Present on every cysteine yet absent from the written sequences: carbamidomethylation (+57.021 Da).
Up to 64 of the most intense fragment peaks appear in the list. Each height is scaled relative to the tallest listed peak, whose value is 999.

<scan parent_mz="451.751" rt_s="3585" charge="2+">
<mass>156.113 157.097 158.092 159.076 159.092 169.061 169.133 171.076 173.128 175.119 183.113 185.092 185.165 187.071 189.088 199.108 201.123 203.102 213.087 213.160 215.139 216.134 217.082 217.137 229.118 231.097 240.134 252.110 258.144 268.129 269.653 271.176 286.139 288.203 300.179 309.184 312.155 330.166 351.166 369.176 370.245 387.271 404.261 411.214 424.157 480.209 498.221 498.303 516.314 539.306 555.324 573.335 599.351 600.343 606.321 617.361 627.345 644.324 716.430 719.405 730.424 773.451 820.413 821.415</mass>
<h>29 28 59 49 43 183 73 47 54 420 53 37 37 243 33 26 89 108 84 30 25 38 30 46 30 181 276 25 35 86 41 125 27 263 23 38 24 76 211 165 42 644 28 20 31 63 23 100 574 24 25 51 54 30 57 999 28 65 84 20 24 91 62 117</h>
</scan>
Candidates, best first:
1. EGVTEVLR (99%)
PTMs: none | Calculated mass: 901.4869 Da | Intensity explained: 76% | Cleavages seen: 7 of 7 | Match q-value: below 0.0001 | Source protein: GTPase Obg (obg, Q5LRY4) | Taxon: Ruegeria pomeroyi | Precursor neutral mass: 901.487 Da | Order not shown by the fragments: none
Peak identities: 617.361 y5, 387.271 y3, 516.314 y4, 175.119 y1, 288.203 y2, 187.071 b2, 169.061 b2-H2O, 231.097 int(TE), 369.176 b4-H2O, 271.176 y2-NH3, 203.102 int(TE-CO), 498.303 y4-H2O, 773.451 y7, 201.123 int(VT), 268.129 b3-H2O, 716.430 y6, 213.087 int(TE-H2O), 330.166 int(VTE), 158.092 y1-NH3, 173.128 int(VT-CO), 599.351 y5-H2O, 183.113 int(VT-H2O), 159.076 a2, 370.245 y3-NH3, 309.184 y5 2+, 185.165 int(VL-CO), 258.144 a3, 213.160 int(VL), 229.118 int(EV), 157.097 int(GV), 286.139 b3, 312.155 int(VTE-H2O), 300.179 y5-H2O 2+, 498.221 b5-H2O
Likely interfering peptide: NHDGVNEEWISDKTR [z=4] - 252.110 b2, 404.261 y3, 424.157 b4, 606.321 y5, 719.405 y6

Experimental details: The study's record names Alteromonas macleodii and Ruegeria pomeroyi DSS-3. Enzyme: trypsin. Mass spectrometer: Orbitrap Fusion.